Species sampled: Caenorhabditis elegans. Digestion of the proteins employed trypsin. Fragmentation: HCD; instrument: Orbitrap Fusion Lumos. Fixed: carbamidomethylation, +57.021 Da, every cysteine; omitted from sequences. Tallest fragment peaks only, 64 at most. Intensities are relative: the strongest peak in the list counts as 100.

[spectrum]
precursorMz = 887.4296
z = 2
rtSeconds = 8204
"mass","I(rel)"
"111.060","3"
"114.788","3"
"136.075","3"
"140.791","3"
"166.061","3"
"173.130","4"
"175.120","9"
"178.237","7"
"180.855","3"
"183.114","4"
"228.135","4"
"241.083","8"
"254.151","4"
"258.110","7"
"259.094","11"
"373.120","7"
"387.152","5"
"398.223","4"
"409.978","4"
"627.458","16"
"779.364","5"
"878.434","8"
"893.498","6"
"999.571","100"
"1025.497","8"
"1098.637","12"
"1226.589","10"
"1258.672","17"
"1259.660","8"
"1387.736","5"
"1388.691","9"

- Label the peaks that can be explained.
  175.120: y1 | 627.458: y5 | 999.571: y8 | 1098.637: y9 | 1258.672: y10 | 258.110: b3 | 387.152: b4 | 878.434: precursor-H2O²⁺ | 241.083: int(EE-H2O) | 259.094: int(EE) | 373.120: int(PCD)

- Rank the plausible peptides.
  GAEEECVPCDLLLLR (prob. 99%)

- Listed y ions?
  y1, y5, y8, y9 and y10.

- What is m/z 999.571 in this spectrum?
  The peak at m/z 999.571 is the ion y8, which here means the last 8 residues (PCDLLLLR), charge 1+.

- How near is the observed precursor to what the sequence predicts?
  Calculated m/z: 887.4291; error: +0.5 ppm.